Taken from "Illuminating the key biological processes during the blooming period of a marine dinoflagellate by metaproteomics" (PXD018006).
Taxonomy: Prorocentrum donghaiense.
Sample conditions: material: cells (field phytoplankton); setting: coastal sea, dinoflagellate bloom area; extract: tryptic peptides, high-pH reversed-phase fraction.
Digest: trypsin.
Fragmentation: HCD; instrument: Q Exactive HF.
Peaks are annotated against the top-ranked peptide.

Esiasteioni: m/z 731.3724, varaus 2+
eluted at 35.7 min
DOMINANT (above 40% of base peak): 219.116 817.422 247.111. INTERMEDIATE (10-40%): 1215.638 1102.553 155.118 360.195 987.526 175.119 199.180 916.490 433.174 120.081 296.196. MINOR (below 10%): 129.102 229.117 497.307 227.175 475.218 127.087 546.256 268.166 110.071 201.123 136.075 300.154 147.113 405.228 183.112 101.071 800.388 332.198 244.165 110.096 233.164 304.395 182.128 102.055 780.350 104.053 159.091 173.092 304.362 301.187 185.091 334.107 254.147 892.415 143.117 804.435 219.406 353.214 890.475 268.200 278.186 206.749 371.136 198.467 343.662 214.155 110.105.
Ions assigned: 102.055 immonium E, 104.053 immonium M, 175.119 y1, 183.112 b2-CH4SO, 185.091 int. PS, 201.123 int. ID-CO, 219.116 a2, 229.117 int. ID, 247.111 b2, 268.166 int. AVP, 296.196 b3-CH4SO, 300.154 int. IDA, 332.198 a3, 360.195 b3, 405.228 y3, 475.218 b4, 546.256 b5, 800.388 y7-NH3, 817.422 y7, 916.490 y8, 987.526 y9, 1102.553 y10, 1215.638 y11
Shortlist:
1) M[+15.9949]VIDAVPSVEMVR [very high, 99%]
Calculated mass: 1460.7367 Da
Mass error: -4.4 ppm
Bonds covered: 7 of 12
Observed mass: 1460.730 Da